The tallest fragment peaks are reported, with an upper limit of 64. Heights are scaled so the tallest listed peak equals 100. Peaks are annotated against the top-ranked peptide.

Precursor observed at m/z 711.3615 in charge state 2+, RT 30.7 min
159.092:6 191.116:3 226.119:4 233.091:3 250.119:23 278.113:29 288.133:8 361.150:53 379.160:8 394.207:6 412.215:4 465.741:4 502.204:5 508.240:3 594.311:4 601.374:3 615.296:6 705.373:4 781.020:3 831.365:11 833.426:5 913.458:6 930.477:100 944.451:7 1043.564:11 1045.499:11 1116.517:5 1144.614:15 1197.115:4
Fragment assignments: 705.373: y6; 833.426: y7; 930.477: y8; 465.741: y8++; 1043.564: y9; 1144.614: y10; 278.113: b2; 379.160: b3; 913.458: y8-NH3; 361.150: b3-H2O; 250.119: a2; 226.119: int. PQ; 159.092: Imm-W
Candidate: NYTIPQTAWATR (prob. 90%)
PTMs: none | Elemental formula: C64H96N18O19 | Calculated mass: 1420.7099 Da | Precursor mass error: -1.0 ppm | Matched intensity: 75% | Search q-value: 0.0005 | Residues whose order the peaks leave open: N1-Y2, T7-R12

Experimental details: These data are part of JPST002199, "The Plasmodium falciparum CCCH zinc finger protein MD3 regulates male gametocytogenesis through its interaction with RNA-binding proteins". Sample details: organism: Plasmodium falciparum. Proteolysis: trypsin. Fragment ions were generated by HCD.